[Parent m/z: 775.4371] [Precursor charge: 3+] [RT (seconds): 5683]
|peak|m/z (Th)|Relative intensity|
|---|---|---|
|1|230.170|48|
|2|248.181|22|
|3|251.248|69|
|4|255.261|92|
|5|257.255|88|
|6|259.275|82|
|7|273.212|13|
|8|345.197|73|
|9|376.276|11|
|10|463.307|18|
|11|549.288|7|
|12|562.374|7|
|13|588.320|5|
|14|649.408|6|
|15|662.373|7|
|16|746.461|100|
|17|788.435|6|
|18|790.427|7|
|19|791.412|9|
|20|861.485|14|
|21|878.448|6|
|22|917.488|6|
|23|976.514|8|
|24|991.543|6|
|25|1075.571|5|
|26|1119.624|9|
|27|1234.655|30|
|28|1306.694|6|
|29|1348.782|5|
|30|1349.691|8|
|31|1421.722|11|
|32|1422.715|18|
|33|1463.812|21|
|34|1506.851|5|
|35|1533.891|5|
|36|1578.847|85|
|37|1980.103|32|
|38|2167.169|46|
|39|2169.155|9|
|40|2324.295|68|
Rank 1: (+229.16)-N(+0.98)GFIQ(+0.98)SLK(+229.16)DDPSVSK(+229.16) - 99%
Chemical formula: C95[13C]12H173N20[15N]3O33 | Theoretical neutral mass: 2323.2880 Da | Error: +0.6 ppm | Matched intensity: 50% | Bond coverage: 12 of 14 | Protein: Immunoglobulin G-binding protein A (spa, P38507) | Location: 297-311 | Observed mass: 2323.289 Da | Order taken from the database: G2-F3, L7-K8
Peak assignments: 376.28 y1+ | 463.31 y2+ | 562.37 y3+ | 649.41 y4+ | 746.46 y5+ | 861.49 y6+ | 976.51 y7+ | 1533.89 y10+ | 1980.10 y14+ | 345.20 b1+ | 549.29 b3+ | 662.37 b4+ | 791.41 b5+ | 878.45 b6+ | 1348.78 b8+ | 1463.81 b9+ | 1578.85 b10+ | 2324.30 precursor+ | 588.32 internal K(+229.16)DD | 230.17 cleaved tag

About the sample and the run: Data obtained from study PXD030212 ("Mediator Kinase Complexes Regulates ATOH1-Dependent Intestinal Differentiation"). The sample derives from Mus musculus. Enzymatic digestion was performed using trypsin. MS/MS acquired on Orbitrap Exploris 480.